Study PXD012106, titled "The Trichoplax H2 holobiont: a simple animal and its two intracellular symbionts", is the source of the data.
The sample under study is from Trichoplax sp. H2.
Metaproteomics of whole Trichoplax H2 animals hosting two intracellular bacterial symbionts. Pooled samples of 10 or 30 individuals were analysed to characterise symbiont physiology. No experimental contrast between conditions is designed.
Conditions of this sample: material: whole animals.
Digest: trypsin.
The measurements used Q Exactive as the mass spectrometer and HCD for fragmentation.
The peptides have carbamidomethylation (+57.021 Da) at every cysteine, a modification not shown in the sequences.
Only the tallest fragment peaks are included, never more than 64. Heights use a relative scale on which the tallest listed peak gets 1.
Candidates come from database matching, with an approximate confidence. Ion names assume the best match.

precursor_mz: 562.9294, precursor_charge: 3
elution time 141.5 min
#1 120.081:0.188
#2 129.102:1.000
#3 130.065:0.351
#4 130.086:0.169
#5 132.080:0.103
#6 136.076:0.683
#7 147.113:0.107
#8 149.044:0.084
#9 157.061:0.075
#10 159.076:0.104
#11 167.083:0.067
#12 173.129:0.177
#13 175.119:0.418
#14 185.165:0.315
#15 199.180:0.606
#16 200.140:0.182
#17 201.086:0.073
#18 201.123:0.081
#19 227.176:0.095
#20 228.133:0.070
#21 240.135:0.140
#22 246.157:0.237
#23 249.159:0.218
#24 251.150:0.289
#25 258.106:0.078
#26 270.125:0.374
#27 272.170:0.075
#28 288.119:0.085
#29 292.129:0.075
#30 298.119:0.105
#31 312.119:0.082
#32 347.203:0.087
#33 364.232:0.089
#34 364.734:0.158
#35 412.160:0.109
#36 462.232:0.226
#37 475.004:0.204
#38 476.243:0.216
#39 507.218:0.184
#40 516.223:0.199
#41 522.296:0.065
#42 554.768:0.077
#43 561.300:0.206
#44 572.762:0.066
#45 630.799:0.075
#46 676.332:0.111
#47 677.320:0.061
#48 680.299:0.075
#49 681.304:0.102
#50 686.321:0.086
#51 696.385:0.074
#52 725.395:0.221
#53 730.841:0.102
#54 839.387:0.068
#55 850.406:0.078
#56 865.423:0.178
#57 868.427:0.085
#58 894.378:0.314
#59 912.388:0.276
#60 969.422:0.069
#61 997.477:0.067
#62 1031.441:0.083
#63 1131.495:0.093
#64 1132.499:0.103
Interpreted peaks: y1 at 175.119, b2-H2O at 298.119, y3 at 347.203, b3-H2O at 412.160, y4 at 476.243, y9-H2O++ at 507.218, y9++ at 516.223, y10++ at 572.762, y12-H2O++ at 677.320, y12++ at 686.321, y8 at 894.378, y9 at 1031.441
Interpretation: EWNIIHSTDDEATR (prob. 0.99)
PTMs: none
Chemical formula: C71H107N21O27
Error: +1.1 ppm
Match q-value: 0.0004
Measured neutral mass: 1685.766 Da
Further peaks fit a co-eluting peptide: LLAEKYEYDVSEAR [z=3] - b2 at 227.176, y2 at 246.157, y4 at 462.232, y5 at 561.300, y7 at 839.387, y9 at 1131.495